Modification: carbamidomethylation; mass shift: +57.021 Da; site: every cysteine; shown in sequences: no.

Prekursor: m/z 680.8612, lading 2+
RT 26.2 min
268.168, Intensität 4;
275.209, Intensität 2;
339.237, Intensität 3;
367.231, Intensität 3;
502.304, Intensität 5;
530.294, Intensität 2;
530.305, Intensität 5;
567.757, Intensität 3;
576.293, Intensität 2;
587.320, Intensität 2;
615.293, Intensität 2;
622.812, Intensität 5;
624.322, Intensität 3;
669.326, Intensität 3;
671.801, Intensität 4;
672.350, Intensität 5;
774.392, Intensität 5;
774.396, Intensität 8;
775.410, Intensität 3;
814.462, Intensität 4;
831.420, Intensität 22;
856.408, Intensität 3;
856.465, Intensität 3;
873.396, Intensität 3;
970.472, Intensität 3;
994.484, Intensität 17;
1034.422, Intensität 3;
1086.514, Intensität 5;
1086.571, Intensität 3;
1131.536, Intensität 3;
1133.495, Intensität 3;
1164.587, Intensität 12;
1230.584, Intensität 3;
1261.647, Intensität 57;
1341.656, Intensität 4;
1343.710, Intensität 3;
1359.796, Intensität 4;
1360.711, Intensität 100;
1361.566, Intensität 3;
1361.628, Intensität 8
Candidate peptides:
1. VPGLYGPTADDKK (prob. 0.99)
Mods: none
Formula: C61H97N15O20
Calculated monoisotopic mass: 1359.7034 Da
Precursor mass error: +3.2 ppm
Share of listed intensity explained: 77%
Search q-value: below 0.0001
Fragment assignments:
mz,ion
268.17,int PGL
275.21,y2
339.24,a4
367.23,b4
502.30,a5
530.29,b5
576.29,y5
587.32,b6
622.81,y12-17^2+
672.35,precursor-17^2+
774.40,y7
831.42,y8
856.47,b9
994.48,y9
1086.51,b11
1164.59,y11
1261.65,y12
1360.71,precursor

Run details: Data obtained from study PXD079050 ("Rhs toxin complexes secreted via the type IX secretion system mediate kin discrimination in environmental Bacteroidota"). Derived from Chryseobacterium nematophagum. The sample was digested using trypsin. The mass spectrometer was timsTOF HT.